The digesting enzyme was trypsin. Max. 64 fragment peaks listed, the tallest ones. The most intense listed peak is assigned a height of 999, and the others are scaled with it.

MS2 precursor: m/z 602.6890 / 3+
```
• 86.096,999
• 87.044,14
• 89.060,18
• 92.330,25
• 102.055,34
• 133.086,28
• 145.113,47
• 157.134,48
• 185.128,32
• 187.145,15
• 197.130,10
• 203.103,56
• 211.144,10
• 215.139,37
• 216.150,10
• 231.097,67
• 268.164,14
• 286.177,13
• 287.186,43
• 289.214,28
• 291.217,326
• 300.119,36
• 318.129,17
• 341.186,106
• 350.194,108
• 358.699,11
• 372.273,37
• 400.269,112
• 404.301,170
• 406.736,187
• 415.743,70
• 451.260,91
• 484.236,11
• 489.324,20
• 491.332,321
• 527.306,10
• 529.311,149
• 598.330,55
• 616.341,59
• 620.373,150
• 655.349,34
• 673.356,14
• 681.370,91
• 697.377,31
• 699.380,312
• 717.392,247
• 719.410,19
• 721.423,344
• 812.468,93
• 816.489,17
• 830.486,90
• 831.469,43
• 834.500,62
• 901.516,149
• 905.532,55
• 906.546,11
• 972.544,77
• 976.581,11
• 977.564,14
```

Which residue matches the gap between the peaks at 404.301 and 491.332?
The gap amounts to 87.031; the matching residue is serine (S) at residue mass 87.032.

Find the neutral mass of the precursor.
1805.045 Da, i.e. (m/z − 1.00728) × 3.

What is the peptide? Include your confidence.
(itraq4)-AALESTLAAITESLK(itraq4)
Chance of being right: 99%
Not ruled out: none close

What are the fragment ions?
immonium L/I 86.096 | immonium E 102.055 | AL-CO internal 157.134 | AL internal 185.128 | TL-CO internal 187.145 | TL-H2O internal 197.130 | TE-CO internal 203.103 | TL internal 215.139 | b1 216.150 | TE internal 231.097 | TLA-H2O internal 268.164 | TLA internal 286.177 | b2 287.186 | y1 291.217 | EST-H2O internal 300.119 | EST internal 318.129 | a3 372.273 | b3 400.269 | y2 404.301 | y3 491.332 | b4 529.311 | b5-H2O 598.330 | b5 616.341 | y4 620.373 | b6-H2O 699.380 | b6 717.392 | y5 721.423 | b7-H2O 812.468 | y6-H2O 816.489 | b7 830.486 | y6 834.500 | b8 901.516 | y7 905.532 | b9 972.544 | y8 976.581